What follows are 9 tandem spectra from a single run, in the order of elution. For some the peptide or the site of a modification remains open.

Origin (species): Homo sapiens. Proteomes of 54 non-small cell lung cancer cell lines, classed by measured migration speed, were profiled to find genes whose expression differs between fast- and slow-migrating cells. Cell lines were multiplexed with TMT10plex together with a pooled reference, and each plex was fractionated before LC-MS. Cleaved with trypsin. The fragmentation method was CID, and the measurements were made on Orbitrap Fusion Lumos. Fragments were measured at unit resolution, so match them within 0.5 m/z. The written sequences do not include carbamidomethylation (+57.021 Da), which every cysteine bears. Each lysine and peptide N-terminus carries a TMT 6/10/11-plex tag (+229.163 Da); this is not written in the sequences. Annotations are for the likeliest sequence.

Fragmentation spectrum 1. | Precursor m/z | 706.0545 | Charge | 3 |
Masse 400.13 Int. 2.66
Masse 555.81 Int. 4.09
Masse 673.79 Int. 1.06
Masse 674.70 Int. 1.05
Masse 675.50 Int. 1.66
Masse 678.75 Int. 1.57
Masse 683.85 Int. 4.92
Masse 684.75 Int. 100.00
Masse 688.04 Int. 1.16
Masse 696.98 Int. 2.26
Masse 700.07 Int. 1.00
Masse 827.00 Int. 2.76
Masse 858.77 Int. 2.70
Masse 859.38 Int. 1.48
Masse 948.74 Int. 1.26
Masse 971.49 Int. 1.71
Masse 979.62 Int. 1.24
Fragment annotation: 400.13 (y3 +PQR), 555.81 (y10^2), 858.77 (b14^2)
Best hit: LQSAM[+15.9949]TEGGVVLREPQR
Chance of being right: 60%

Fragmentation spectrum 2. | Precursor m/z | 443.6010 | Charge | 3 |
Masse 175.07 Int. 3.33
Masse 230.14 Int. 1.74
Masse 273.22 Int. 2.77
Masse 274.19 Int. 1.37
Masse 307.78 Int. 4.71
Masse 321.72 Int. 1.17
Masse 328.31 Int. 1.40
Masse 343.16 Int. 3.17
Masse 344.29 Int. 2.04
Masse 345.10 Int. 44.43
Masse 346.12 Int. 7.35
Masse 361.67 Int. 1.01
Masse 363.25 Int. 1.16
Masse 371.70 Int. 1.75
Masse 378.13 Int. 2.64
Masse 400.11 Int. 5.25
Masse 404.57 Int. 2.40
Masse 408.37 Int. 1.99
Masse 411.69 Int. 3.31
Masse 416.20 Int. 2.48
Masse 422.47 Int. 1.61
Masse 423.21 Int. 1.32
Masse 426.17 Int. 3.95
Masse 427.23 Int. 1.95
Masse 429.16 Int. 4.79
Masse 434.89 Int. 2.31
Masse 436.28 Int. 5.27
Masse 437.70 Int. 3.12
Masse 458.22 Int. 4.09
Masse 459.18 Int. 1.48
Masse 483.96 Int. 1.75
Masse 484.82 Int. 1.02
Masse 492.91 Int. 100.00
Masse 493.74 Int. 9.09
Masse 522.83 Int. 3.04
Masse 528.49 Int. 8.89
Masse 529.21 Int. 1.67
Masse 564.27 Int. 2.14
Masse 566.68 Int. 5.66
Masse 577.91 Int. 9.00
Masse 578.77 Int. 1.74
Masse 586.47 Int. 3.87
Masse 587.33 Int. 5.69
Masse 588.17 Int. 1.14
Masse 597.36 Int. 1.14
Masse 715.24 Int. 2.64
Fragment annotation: 175.07 (y1 +R), 587.33 (y5), 715.24 (y6 +Q), 528.49 (b7^2), 577.91 (b8^2 +V), 345.10 (y3 or b1), 492.91 (y8^2 or b6^2), 588.17 (y5 isotope)
Best hit: DLRQELAVR
Chance of being right: 99%

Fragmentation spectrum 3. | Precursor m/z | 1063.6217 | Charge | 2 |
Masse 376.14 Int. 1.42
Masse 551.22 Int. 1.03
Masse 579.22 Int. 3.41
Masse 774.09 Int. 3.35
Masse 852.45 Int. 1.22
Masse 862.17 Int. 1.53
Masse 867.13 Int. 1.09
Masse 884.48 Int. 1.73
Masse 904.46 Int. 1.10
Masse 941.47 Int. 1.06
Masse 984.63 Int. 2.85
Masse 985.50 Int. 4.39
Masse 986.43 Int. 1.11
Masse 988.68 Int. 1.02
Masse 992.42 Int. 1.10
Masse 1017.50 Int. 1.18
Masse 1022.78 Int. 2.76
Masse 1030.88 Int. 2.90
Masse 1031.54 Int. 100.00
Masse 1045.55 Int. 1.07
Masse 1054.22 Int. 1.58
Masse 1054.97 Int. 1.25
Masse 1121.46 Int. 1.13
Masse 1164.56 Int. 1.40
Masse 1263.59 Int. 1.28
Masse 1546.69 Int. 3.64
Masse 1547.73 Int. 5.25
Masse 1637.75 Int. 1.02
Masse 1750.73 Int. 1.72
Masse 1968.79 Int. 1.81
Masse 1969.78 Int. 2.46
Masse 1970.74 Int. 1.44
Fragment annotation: 376.14 (y1 +K), 904.46 (y4 +NKG), 1017.50 (y5 +I), 1546.69 (y10), 774.09 (y10^2), 579.22 (b3 +YGE)
Best hit: YGEPGEVFINKGK with an M+1 precursor
Chance of being right: 90%

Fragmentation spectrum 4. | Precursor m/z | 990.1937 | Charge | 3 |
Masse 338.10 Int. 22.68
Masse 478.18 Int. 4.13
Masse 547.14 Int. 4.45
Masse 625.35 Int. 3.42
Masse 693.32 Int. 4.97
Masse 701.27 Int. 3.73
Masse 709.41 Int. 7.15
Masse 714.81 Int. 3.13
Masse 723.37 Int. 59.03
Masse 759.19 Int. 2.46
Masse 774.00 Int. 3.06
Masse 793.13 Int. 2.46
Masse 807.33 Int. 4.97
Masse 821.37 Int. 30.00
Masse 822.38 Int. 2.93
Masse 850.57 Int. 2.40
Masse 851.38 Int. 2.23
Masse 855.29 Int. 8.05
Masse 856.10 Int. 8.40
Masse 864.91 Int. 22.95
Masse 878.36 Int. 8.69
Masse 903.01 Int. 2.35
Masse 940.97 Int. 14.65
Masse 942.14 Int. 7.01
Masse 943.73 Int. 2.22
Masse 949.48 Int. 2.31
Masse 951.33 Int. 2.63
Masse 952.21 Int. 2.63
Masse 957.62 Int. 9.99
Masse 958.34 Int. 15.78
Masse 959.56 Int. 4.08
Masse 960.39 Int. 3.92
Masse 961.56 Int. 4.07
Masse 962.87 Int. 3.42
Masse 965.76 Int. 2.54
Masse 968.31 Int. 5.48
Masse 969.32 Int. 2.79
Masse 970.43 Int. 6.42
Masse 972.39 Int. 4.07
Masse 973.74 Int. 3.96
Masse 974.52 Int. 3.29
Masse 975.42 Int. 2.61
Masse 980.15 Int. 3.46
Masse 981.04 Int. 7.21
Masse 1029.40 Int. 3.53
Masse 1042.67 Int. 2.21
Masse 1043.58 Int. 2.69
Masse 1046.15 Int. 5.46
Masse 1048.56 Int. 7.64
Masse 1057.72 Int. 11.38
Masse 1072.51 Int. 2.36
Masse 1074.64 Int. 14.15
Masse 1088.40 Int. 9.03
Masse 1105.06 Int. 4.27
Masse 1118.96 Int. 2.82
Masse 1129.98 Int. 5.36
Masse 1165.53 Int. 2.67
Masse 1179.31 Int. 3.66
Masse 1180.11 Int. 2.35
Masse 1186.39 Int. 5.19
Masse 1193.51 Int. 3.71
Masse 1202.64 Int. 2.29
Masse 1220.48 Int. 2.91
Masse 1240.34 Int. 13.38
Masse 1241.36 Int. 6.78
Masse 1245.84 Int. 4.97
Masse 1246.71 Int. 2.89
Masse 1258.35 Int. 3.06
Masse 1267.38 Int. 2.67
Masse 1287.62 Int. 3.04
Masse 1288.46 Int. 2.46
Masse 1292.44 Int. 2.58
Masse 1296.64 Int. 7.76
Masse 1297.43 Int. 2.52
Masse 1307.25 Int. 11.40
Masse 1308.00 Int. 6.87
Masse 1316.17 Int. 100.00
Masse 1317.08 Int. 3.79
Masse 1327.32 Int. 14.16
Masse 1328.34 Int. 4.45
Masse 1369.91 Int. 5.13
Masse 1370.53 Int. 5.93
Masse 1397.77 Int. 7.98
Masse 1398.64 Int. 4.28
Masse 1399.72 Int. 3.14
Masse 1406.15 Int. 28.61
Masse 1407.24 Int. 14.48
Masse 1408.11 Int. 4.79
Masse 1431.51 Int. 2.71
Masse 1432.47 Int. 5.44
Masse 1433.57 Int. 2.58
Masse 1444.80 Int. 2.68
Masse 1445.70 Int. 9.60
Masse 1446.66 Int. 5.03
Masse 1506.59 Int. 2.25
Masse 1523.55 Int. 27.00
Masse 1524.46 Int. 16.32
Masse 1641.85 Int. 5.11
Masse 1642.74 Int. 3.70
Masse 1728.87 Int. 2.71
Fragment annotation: 338.10 (y2 +YR), 855.29 (y7), 1029.40 (y9 +SS), 1240.34 (y11 +PN), 1327.32 (y12 +S), 1523.55 (y14 +PV), 940.97 (y15^2 +K), 1074.64 (y18^2 +GPI), 1202.64 (y20^2 +QQ), 1296.64 (y22^2 +TS), 478.18 (b2 +FT), 693.32 (b4 +SQ), 878.36 (b6 +QG), 1088.40 (b8 +PI), 1445.70 (b9 +K), 723.37 (b9^2), 1641.85 (b11 +PV), 1728.87 (b12 +S), 970.43 (b14^2 +PN), 1057.72 (b16^2 +SS), 1316.17 (b21^2), 1397.77 (b22^2 +Y), 1506.59 (y14-NH3), 547.14 (b3-H2O), 958.34 (b7-NH3), 856.10 (b12-H2O^2), 1307.25 (b21-H2O^2), 821.37 (b11^2 or b5), 864.91 (b12^2 or y22^3), 1241.36 (y11 isotope), 1328.34 (y12 isotope), 1446.66 (b9 isotope), 1524.46 (y14 isotope), 1642.74 (b11 isotope)
Best hit: FTSQQGPIKPVSPNSSPFGTDYR
Chance of being right: 99%

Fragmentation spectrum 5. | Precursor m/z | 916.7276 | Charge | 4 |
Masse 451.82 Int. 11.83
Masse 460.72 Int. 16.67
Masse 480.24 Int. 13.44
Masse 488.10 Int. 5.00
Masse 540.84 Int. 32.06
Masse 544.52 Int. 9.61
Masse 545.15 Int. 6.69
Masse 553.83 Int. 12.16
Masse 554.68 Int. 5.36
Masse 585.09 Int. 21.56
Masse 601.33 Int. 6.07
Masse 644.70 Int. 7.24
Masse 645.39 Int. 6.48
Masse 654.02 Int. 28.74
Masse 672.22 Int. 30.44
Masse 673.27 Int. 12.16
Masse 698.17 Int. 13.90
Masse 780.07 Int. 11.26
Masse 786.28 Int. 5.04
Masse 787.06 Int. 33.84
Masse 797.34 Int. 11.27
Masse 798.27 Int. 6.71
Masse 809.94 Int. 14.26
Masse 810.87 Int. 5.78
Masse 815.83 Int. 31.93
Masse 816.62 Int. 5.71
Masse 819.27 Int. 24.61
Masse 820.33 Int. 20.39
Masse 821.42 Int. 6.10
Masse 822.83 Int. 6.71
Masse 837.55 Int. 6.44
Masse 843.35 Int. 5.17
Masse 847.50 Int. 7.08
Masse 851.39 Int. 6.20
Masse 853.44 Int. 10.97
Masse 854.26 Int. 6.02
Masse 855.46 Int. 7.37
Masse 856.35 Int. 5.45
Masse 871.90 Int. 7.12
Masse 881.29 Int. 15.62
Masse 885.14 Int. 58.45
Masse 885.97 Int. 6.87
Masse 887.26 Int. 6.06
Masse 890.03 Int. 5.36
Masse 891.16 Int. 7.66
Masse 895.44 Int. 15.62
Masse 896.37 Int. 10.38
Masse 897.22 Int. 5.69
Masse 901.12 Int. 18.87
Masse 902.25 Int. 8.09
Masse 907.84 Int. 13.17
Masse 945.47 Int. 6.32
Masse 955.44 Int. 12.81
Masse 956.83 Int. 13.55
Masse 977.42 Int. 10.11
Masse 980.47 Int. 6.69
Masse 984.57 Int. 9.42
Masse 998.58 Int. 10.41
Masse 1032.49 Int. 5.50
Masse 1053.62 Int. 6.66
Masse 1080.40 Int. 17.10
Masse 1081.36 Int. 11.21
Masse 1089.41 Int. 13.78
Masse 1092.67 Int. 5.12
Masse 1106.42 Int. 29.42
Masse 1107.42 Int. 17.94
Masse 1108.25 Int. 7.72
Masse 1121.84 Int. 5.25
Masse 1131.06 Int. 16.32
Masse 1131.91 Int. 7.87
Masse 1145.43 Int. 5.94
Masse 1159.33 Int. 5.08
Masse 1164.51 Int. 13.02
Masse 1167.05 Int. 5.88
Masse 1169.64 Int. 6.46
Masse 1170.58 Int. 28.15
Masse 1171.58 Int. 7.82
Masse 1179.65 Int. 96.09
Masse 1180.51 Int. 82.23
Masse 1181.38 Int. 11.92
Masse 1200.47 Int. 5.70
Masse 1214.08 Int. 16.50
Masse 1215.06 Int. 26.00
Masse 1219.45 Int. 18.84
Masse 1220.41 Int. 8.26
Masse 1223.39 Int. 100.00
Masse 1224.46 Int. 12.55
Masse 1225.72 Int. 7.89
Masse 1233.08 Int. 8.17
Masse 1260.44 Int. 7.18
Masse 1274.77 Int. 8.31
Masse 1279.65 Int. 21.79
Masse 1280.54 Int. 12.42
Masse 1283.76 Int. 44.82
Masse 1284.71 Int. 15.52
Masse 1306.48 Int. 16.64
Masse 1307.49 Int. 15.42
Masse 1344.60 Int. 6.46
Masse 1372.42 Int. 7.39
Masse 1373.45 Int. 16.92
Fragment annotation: 585.09 (y5), 698.17 (y6 +L), 797.34 (y7 +V), 896.37 (y8 +V), 1131.06 (y18^2), 1179.65 (y19^2 +P), 787.06 (y19^3), 1223.39 (y20^2 +S), 815.83 (y20^3), 1279.65 (y21^2 +I), 601.33 (b4), 672.22 (b5 +A), 819.27 (b6 +F), 977.42 (b8 +TG), 1106.42 (b9 +E), 1219.45 (b10 +I), 1306.48 (b11 +S), 1214.08 (y20-H2O^2), 1089.41 (b9-NH3), 673.27 (b5 isotope), 798.27 (y7 isotope), 897.22 (y8 isotope), 1107.42 (b9 isotope), 1220.41 (b10 isotope), 1307.49 (b11 isotope)
Best hit: VTNGAFTGEISPGM[+15.9949]IKDCGATWVVLGHSER
Chance of being right: 50%
Alternatives: VTNGAFTGEISPGMIKDCGATW[+15.9949]VVLGHSER [40%]
Too few site-determining ions to place the modification firmly.

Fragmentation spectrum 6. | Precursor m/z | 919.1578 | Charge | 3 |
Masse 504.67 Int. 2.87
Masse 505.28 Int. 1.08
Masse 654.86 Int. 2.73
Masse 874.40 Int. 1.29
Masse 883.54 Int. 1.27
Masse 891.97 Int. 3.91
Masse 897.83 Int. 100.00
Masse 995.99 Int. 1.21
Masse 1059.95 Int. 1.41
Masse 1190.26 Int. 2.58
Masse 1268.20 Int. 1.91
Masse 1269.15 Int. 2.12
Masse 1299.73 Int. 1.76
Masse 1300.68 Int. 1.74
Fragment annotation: 504.67 (y6^2), 654.86 (y9^2 +QGD), 1190.26 (y17^2)
Best hit: M[+15.9949]FLQYYLNEQGDRVYTLK
Chance of being right: 90%

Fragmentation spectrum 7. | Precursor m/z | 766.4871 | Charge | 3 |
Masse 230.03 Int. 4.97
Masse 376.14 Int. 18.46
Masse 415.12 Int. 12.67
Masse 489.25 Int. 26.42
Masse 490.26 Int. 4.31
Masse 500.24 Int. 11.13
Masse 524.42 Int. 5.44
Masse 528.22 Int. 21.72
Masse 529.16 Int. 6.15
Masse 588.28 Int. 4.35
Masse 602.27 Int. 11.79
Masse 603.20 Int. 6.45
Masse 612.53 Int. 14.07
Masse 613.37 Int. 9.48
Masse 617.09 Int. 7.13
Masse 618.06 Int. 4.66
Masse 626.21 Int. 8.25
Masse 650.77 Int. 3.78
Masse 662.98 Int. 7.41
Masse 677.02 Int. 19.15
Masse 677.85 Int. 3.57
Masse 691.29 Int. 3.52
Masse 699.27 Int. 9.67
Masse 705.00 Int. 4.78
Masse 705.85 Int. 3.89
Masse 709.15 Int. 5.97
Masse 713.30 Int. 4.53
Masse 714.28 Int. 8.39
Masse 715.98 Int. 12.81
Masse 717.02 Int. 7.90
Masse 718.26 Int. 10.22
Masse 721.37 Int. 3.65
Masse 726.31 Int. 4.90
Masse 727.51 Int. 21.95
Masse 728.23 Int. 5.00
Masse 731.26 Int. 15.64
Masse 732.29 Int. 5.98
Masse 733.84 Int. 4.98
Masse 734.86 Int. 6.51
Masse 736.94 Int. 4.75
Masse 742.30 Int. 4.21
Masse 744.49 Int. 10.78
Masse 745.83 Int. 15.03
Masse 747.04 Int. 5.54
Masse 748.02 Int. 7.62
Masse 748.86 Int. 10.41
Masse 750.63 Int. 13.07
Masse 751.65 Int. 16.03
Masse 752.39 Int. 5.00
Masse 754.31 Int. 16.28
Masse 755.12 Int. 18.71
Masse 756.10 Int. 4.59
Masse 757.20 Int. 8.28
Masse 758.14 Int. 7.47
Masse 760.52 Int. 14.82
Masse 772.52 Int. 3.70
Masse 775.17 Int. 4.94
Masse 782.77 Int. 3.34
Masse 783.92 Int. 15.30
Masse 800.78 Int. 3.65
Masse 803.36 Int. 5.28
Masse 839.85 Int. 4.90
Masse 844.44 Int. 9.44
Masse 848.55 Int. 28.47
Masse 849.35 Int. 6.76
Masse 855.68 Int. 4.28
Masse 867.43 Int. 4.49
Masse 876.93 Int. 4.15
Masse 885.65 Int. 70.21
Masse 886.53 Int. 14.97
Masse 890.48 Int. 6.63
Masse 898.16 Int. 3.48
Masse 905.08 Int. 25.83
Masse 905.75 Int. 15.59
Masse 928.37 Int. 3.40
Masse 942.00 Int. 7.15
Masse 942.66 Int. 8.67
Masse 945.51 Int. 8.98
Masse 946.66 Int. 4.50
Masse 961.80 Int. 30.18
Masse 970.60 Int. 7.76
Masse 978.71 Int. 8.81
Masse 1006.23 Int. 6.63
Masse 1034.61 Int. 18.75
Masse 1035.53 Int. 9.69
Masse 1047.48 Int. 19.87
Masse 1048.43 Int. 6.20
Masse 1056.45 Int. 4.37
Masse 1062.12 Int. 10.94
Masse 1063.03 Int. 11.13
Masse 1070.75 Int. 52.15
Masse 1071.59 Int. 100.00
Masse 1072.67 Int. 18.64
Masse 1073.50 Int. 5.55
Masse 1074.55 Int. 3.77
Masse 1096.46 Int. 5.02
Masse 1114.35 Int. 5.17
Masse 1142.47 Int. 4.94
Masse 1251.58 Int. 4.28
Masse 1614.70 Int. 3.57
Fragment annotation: 376.14 (y1 +K), 489.25 (y2 +L), 602.27 (y3 +I), 731.26 (y4 +E), 844.44 (y5 +L), 945.51 (y6 +T), 715.98 (y8^2 +KQ), 772.52 (y9^2 +I), 885.65 (y11^2 +PE), 942.00 (y12^2 +I), 1006.23 (y13^2 +Q), 415.12 (b2 +GQ), 528.22 (b3 +I), 754.31 (b5 +PE), 867.43 (b6 +I), 677.02 (b8^2 +KQ), 727.51 (b9^2 +T), 783.92 (b10^2 +L), 848.55 (b11^2 +E), 905.08 (b12^2 +I), 961.80 (b13^2 +L), 713.30 (y4-H2O), 714.28 (y4-NH3), 718.26 (b9-H2O^2), 500.24 (a3), 726.31 (a5), 760.52 (p-H2O^3), 490.26 (y2 isotope), 529.16 (b3 isotope), 732.29 (y4 isotope), 946.66 (y6 isotope)
Best hit: GQIPEIKQTLEILK
Chance of being right: 99%

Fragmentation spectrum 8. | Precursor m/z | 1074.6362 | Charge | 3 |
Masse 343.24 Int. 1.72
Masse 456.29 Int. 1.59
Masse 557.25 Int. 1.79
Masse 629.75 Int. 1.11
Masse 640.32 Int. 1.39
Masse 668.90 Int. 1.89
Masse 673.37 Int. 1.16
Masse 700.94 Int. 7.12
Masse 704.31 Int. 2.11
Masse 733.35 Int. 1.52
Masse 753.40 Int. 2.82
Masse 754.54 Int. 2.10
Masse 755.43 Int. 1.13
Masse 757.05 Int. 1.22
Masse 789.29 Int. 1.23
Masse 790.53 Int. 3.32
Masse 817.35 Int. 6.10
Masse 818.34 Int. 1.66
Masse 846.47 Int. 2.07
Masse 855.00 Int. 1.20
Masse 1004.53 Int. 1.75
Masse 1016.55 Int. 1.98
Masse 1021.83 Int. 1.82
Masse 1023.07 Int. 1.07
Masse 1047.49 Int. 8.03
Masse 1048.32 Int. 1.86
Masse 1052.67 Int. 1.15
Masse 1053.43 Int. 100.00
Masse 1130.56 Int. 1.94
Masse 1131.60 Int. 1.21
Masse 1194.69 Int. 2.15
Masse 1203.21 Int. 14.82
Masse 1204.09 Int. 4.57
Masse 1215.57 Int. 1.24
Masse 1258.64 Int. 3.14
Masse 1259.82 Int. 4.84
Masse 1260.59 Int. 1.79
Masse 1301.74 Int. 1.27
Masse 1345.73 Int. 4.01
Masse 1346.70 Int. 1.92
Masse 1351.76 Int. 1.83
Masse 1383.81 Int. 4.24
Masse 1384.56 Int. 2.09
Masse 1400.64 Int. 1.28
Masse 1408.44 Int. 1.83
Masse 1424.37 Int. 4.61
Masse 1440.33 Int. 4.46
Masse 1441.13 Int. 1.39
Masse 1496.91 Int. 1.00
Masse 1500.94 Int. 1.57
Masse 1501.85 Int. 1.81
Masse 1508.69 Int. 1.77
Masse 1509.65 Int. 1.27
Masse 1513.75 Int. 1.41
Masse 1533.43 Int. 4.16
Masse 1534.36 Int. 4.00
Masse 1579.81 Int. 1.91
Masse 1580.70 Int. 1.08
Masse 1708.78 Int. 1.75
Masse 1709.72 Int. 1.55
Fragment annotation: 846.47 (y3 +LKK), 1258.64 (y8), 1345.73 (y9 +S), 790.53 (y11^2 +AY), 1203.21 (y19^2), 1259.82 (y20^2 +L), 1383.81 (y22^2 +TM[+15.9949]), 1440.33 (y23^2 +I), 704.31 (b4), 817.35 (b5 +L), 1513.75 (b12), 818.34 (b5 isotope), 1346.70 (y9 isotope)
Best hit: IITM[+15.9949]LPTSINAIEAYSGANGILKK
Chance of being right: 99%

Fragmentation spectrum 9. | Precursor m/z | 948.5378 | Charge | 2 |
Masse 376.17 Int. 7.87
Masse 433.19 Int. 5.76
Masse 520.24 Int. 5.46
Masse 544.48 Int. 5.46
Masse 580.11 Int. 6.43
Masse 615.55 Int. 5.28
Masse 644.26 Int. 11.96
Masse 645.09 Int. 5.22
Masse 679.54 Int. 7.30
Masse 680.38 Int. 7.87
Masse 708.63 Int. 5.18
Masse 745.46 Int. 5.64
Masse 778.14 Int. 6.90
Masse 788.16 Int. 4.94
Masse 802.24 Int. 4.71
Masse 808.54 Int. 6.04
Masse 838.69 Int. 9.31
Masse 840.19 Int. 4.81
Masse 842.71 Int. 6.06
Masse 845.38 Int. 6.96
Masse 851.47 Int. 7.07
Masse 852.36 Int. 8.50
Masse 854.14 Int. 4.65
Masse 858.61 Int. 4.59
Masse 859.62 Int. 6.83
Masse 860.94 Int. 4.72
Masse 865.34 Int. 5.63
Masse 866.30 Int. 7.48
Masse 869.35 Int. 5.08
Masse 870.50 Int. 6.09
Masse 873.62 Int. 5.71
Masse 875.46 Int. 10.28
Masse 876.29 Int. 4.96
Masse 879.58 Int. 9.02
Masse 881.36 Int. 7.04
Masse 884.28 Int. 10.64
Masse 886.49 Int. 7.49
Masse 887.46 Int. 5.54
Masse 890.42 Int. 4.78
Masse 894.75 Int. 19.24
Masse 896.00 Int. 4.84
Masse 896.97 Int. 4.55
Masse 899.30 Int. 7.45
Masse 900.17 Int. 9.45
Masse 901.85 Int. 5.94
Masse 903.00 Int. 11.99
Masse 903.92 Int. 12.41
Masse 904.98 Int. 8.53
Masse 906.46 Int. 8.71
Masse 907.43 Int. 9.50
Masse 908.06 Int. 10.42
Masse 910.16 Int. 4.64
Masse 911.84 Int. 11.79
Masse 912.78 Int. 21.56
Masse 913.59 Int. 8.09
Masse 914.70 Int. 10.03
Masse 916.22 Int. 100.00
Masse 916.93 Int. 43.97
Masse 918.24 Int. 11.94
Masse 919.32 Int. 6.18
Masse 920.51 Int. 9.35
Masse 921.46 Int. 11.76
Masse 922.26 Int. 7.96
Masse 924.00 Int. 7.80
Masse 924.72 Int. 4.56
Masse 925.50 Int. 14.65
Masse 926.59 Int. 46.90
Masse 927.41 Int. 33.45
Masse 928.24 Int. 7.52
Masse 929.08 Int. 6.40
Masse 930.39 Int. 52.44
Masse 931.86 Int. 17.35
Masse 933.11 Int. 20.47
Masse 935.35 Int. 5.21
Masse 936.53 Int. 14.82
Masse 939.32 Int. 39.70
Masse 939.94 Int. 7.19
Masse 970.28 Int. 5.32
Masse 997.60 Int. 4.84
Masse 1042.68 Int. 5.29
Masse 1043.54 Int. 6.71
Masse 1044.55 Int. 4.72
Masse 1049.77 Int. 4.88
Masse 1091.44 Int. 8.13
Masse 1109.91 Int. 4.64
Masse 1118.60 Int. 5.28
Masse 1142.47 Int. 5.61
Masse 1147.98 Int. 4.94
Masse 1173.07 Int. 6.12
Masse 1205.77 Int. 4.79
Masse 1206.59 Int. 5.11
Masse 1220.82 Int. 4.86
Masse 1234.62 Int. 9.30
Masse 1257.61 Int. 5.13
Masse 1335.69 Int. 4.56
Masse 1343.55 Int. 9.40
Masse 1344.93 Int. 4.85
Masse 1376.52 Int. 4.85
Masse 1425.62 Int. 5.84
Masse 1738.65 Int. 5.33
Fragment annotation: 376.17 (y1 +K), 433.19 (y2 +G), 520.24 (y3 +S), 1118.60 (y9), 865.34 (b5), 1091.44 (b7 +LL), 939.32 (p-H2O^2)
Best hit: QSM[+15.9949]WSLLTALSGK
Chance of being right: 90%